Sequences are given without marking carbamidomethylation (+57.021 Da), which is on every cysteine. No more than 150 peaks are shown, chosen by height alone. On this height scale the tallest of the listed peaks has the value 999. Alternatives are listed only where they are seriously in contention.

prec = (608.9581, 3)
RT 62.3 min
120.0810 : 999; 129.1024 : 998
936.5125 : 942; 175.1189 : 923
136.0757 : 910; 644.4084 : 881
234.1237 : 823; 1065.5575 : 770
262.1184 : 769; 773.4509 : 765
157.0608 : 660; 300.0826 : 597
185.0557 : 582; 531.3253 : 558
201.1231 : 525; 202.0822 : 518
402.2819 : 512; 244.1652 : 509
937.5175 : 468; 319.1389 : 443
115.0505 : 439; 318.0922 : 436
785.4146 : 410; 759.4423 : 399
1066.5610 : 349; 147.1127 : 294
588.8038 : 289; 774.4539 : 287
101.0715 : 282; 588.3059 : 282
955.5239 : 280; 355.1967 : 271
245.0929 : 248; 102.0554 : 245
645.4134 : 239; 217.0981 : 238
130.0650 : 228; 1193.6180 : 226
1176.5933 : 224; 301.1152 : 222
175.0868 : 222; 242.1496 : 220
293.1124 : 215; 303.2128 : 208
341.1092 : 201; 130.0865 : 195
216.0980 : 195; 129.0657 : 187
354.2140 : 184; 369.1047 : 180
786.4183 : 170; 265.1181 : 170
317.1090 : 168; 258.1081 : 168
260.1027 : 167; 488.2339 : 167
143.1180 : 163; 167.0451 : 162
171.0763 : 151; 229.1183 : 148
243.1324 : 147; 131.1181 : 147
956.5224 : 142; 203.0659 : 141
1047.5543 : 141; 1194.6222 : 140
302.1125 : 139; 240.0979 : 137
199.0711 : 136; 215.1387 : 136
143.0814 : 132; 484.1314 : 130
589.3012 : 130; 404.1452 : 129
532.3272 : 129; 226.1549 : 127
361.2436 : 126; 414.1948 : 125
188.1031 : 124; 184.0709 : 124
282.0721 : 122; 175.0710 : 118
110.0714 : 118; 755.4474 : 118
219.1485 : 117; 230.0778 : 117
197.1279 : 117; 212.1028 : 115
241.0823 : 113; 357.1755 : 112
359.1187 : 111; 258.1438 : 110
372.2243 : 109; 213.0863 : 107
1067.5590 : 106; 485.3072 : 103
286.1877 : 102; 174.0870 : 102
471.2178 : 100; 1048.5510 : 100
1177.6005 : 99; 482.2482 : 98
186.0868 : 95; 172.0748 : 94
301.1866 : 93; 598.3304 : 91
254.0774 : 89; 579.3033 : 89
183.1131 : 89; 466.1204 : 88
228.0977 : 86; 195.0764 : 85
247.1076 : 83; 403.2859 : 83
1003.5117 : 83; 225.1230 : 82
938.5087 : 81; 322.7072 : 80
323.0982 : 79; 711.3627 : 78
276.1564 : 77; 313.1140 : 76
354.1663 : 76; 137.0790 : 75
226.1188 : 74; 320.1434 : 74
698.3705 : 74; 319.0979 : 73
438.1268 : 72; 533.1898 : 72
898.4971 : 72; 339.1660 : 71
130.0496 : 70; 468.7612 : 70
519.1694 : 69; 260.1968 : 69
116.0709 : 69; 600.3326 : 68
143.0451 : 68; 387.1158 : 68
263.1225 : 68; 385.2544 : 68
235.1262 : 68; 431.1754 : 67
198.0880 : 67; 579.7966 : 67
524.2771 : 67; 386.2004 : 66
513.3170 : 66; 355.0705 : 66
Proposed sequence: SNDSDLQEYELEVKR (confidence 99%)
Chemical formula: C76H121N21O31; Theoretical neutral mass: 1823.8537 Da; Error: -0.7 ppm; Share of listed intensity explained: 43%; Bonds covered: 13 of 14; Source protein: Fibronectin type III domain-containing protein 3B (FNDC3B, Q53EP0); Protein positions: 257-271; Taxon: Homo sapiens; Precursor neutral mass: 1823.852 Da; Stretches of unproven order: S1-N2
Fragment assignments: 101.0715 [imm Q], 102.0554 [imm E], 136.0757 [imm Y], 137.0790 [imm Y 13C], 174.0870 [a2], 175.1189 [y1], 184.0709 [b2-H2O], 185.0557 [b2-NH3], 202.0822 [b2], 286.1877 [y2-NH3], 300.0826 [b3-NH3], 303.2128 [y2], 317.1090 [b3], 318.0922 [int DSD], 319.0979 [int DSD 13C], 322.7072 [y5^2], 357.1755 [int DLQ], 385.2544 [y3-NH3], 387.1158 [b4-NH3], 402.2819 [y3], 403.2859 [y3 13C], 404.1452 [b4], 431.1754 [int DSDL], 468.7612 [y7^2], 513.3170 [y4-H2O], 519.1694 [b5], 524.2771 [y8-H2O^2], 531.3253 [y4], 532.3272 [y4 13C], 588.3059 [y9-H2O^2], 588.8038 [y9-NH3^2], 589.3012 [y9-NH3^2 13C], 644.4084 [y5], 645.4134 [y5 13C], 711.3627 [y11^2], 755.4474 [y6-H2O], 773.4509 [y6], 774.4539 [y6 13C], 936.5125 [y7], 937.5175 [y7 13C], 1047.5543 [y8-H2O], 1048.5510 [y8-H2O 13C], 1065.5575 [y8], 1066.5610 [y8 13C], 1067.5590 [y8 13C2], 1176.5933 [y9-NH3], 1177.6005 [y9-NH3 13C], 1193.6180 [y9], 1194.6222 [y9 13C]

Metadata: Species of origin: Homo sapiens. The sample: material: fibroblast cells; treatment: interleukin 1-beta; extract: nuclear protein fraction; method: data-dependent LC-MS/MS, Q Exactive, label-free. Proteins were cut into peptides with trypsin. Fragmentation | HCD.